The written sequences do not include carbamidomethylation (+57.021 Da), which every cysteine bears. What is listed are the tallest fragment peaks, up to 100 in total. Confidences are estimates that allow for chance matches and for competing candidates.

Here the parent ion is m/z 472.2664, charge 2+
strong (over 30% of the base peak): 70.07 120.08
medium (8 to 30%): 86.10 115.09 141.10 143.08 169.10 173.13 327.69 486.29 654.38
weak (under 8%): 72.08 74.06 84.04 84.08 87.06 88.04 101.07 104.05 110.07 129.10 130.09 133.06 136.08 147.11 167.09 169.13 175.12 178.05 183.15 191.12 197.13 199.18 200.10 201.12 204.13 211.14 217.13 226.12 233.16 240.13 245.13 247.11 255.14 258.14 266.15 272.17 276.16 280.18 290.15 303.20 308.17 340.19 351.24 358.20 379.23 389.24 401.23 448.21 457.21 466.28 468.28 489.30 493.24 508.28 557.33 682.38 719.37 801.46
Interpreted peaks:
imm P: 70.07
imm E-H2O: 84.04
imm K-NH3: 84.08
imm L/I: 86.10
a2: 115.09
imm F: 120.08
y1-H2O: 129.10
y1-NH3: 130.09
internal PA-CO: 141.10
b2: 143.08
y1: 147.11
internal PA: 169.10
internal PI-CO: 183.15
internal PI: 211.14
internal FP-CO: 217.13
internal FP: 245.13
y2-H2O: 258.14
internal PAP: 266.15
y2: 276.16
b3: 290.15
y6²⁺: 327.69
internal PIE: 340.19
internal PAPI: 379.23
y3: 389.24
y7²⁺: 401.23
y4-H2O: 468.28
y4: 486.29
internal PAPIE: 508.28
y5: 557.33
y6: 654.38
y7: 801.46
Ranking:
* AAFPAPIEK | very high
Theoretical neutral mass: 942.5175 Da
Cleavages seen: 7 of 8
Measured neutral mass: 942.518 Da
Cleavage: one end was not made by the enzyme

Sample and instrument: The sample under study is from Homo sapiens. Conditions of this sample: strain: HEK293T; material: cell lysate; genotype: overexpression of Flag-tagged CAD; treatment: HSV-1 infection. Cleaved with trypsin. Acquisition: HCD on Q Exactive.